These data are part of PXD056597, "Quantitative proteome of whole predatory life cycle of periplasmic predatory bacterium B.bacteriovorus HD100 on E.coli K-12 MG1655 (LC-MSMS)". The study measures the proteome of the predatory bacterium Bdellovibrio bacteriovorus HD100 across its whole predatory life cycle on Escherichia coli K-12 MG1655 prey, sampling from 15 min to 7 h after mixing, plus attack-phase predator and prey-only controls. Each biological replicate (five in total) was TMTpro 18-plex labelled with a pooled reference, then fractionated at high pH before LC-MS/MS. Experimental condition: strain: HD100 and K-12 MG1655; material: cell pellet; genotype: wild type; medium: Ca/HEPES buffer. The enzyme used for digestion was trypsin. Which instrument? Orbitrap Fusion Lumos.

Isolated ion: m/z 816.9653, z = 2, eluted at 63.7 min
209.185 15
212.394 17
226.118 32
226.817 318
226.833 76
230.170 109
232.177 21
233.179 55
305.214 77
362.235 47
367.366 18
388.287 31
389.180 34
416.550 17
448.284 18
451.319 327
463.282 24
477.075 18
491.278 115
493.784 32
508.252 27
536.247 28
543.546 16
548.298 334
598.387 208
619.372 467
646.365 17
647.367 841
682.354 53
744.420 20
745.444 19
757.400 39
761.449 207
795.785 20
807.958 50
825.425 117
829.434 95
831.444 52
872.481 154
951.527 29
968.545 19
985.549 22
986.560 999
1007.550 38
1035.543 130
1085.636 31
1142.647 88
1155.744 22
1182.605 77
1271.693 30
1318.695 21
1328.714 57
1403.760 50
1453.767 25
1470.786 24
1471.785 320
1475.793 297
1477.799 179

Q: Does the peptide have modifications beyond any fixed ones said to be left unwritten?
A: Yes, report a TMTpro tag on the N-terminus and a TMTpro tag on K9.

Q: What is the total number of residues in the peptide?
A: It contains 9 residues.

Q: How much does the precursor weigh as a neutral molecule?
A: 1631.916 Da, i.e. (m/z − 1.00728) × 2.

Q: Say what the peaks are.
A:
451.32 → y1
598.39 → y2
761.45 → y3
986.56 → y5
493.78 → y5 2+
1085.64 → y6
1142.65 → y7
1271.69 → y8
362.24 → b1
491.28 → b2
548.30 → b3
647.37 → b4
744.42 → b5
872.48 → b6
1035.54 → b7
1182.61 → b8
463.28 → a2
619.37 → a4
1007.55 → a7
807.96 → prec-H2O 2+
226.12 → int(PQ)
389.18 → int(PQY)
536.25 → int(PQYF)
305.21 → cleaved tag

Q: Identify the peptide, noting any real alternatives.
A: (tmtpro)-GEGVPQYFK(tmtpro)
Probability correct: 0.99
Not ruled out: none